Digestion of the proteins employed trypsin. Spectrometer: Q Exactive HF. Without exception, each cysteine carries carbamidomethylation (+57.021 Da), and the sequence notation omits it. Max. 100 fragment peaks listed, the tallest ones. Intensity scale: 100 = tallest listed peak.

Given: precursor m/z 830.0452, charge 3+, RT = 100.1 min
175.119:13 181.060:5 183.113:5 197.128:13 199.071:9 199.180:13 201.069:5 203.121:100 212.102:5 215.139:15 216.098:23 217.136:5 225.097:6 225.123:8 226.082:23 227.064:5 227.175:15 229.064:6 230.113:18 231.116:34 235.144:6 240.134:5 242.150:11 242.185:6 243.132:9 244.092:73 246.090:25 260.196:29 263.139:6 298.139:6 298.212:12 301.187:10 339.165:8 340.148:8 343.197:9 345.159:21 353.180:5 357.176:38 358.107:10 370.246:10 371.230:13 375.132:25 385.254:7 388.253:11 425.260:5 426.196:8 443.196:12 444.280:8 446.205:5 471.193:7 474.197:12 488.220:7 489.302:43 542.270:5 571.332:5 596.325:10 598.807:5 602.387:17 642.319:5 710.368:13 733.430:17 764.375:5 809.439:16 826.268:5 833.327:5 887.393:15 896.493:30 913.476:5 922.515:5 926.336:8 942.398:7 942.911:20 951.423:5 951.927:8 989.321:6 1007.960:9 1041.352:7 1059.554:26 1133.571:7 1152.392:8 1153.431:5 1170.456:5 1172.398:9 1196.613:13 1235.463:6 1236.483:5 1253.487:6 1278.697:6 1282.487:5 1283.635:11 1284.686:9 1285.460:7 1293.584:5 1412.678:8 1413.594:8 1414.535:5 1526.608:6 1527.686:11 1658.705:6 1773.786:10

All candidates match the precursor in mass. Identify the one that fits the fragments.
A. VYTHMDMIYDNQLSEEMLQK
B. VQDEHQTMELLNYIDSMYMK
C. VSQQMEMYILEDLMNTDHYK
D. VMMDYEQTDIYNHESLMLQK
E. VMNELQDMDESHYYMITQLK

The answer is E. Matched ions (b and y): 2 for A, 1 for B, 0 for C, 2 for D and 21 for E.

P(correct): 0.99
Fragment ions: 203.121 a2 | 231.116 b2 | 242.185 y2-H2O | 260.196 y2 | 339.165 int. NEL-H2O | 343.197 int. ITQ | 345.159 b3 | 357.176 int. NEL | 370.246 y3-H2O | 371.230 y3-NH3 | 375.132 int. MNE | 388.253 y3 | 446.205 a4 | 474.197 b4 | 488.220 int. MNEL | 489.302 y4 | 598.807 y9(2+) | 602.387 y5 | 642.319 y10(2+) | 733.430 y6 | 764.375 y12(2+) | 887.393 y14(2+) | 896.493 y7 | 942.911 y15-NH3(2+) | 951.423 y15(2+) | 951.927 y15(2+)+i | 1007.960 y16(2+) | 1059.554 y8 | 1196.613 y9 | 1283.635 y10 | 1412.678 y11 | 1527.686 y12 | 1773.786 y14